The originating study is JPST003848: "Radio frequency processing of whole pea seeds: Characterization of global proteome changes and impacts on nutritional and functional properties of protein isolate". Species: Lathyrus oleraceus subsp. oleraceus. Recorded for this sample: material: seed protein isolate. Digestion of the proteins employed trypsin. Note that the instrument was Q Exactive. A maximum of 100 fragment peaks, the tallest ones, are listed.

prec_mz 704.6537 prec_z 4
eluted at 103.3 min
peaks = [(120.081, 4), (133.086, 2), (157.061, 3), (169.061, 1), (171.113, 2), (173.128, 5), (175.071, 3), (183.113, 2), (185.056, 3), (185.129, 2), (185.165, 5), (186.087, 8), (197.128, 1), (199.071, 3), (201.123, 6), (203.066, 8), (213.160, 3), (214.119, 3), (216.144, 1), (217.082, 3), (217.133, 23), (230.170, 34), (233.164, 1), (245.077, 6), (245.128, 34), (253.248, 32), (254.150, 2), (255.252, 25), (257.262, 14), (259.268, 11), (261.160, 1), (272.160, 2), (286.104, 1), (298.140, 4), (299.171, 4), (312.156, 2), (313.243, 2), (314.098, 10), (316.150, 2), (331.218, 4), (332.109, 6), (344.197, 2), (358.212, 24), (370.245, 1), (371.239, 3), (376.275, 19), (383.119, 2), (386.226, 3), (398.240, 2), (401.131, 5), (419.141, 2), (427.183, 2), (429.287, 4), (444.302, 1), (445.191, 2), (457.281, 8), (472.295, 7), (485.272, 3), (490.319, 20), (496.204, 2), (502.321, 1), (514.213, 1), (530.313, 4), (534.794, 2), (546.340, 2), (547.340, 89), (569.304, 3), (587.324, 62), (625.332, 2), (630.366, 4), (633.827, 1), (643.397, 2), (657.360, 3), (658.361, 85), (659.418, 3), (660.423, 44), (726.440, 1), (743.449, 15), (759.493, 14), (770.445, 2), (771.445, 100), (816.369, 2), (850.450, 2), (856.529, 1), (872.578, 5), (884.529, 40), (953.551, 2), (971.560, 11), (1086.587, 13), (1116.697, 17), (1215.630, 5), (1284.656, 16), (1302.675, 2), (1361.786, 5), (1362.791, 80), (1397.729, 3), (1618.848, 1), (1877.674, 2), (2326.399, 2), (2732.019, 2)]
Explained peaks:
* 376.275 = y_1 +K[TMT6plex]
* 490.319 = y_2 +N
* 547.340 = y_3 +G
* 660.423 = y_4 +L
* 759.493 = y_5 +V
* 872.578 = y_6 +L
* 1116.697 = y_8 +PF
* 472.295 = b_2 +[TMT6plex]-EL
* 587.324 = b_3 +D
* 658.361 = b_4 +A
* 771.445 = b_5 +L
* 884.529 = b_6 +L
* 971.560 = b_7 +S
* 1086.587 = b_8 +D
* 1215.630 = b_9 +E
* 530.313 = y_3-NH3
* 643.397 = y_4-NH3
* 953.551 = b_7-H2O
* 1284.656 = b_10-H2O
* 1397.729 = b_11-H2O
* 331.218 = a_1
* 444.302 = a_2
* 630.366 = a_4
* 743.449 = a_5
* 856.529 = a_6
* 171.113 = int. LG
* 173.128 = int. LS-CO
* 175.071 = int. SD-CO
* 183.113 = int. LS-H2O
* 185.056 = int. SD-H2O
* 185.129 = int. AL
* 185.165 = int. LV-CO
* 186.087 = int. AN
* 197.128 = int. VP
* 199.071 = int. ES-H2O
* 201.123 = int. LS
* 203.066 = int. SD
* 213.160 = int. LV
* 214.119 = int. NV
* 217.082 = int. ES
* 217.133 = int. PF-CO
* 233.164 = int. FL-CO
* 245.077 = int. DE
* 245.128 = int. PF
* 254.150 = int. SLA-H2O
* 261.160 = int. FL
* 272.160 = int. SLA
* 298.140 = int. LSD-H2O
* 299.171 = int. LAN
* 314.098 = int. SDE-H2O
* 316.150 = int. LSD
* 332.109 = int. SDE
* 344.197 = int. VPF
* 358.212 = int. PFL
* 398.240 = int. LANV
* 419.141 = int. SDES
* 445.191 = int. LSDE
* 457.281 = int. VPFL
* 120.081 = F immonium
* 230.170 = intact tag
Sequence: [TMT6plex]-ELDALLSDESLANVPFLVLGNK[TMT6plex]
Est. probability: 0.99
Competing matches: none
Formula: C122[13C]8H213N27[15N]2O39
Backbone bonds with an ion: 15 of 21
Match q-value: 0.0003
Protein: small monomeric GTPase (KIW84_030634, A0A9D4XNF1)
Protein positions: 109-130
Precursor neutral mass: 2814.586 Da